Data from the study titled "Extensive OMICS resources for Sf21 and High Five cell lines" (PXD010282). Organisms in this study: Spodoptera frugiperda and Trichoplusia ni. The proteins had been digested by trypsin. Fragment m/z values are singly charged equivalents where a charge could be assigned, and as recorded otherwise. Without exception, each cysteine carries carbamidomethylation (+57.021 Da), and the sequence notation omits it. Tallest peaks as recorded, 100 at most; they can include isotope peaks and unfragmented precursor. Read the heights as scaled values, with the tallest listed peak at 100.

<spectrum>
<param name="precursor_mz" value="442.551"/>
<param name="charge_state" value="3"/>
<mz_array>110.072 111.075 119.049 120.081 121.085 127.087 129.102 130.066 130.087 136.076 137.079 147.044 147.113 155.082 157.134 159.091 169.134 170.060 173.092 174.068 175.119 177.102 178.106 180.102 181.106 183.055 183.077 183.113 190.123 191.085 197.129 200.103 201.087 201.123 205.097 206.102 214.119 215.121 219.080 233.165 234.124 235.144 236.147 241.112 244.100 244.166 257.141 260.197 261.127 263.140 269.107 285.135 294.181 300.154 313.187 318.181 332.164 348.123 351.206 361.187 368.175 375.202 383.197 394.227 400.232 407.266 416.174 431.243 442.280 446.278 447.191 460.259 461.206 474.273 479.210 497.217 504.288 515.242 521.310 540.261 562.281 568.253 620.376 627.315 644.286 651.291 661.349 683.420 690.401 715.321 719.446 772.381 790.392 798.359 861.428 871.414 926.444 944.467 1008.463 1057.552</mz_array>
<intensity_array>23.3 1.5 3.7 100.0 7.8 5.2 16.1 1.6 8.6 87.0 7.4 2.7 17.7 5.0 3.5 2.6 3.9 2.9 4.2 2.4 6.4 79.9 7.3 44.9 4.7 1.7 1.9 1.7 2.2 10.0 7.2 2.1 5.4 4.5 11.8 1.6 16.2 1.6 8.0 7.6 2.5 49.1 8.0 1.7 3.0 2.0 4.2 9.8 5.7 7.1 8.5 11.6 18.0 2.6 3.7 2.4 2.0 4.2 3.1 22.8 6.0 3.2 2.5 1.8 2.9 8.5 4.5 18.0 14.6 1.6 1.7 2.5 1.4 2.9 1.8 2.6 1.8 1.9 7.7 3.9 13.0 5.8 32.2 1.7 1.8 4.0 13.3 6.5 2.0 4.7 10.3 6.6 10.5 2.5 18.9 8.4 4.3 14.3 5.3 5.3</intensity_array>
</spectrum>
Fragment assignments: immonium H 110.072 | immonium H isotope 111.075 | immonium F 120.081 | immonium F isotope 121.085 | y1-H2O 129.102 | y1-NH3 130.087 | y1 147.113 | a2 177.102 | a2 isotope 178.106 | b2 205.097 | b2 isotope 206.102 | y2 294.181 | internal AEV 300.154 | b3 318.181 | internal IM[Oxidation]A 332.164 | internal M[Oxidation]AE 348.123 | internal VMH 368.175 | internal MHF 416.174 | y3 431.243 | internal M[Oxidation]AEV 447.191 | internal IM[Oxidation]AE 461.206 | internal EVMH 497.217 | internal VMHF 515.242 | y4 562.281 | y5 661.349 | y6-H2O 772.381 | y6 790.392 | y7 861.428 | y8-CH4SO 944.467 | y8 1008.463 | y9-CH4SO 1057.552
Plausible peptides:
- GFIM[Oxidation]AEVMHFK - almost certain
Monoisotopic mass: 1324.6308 Da
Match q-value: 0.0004
Measured neutral mass: 1324.631 Da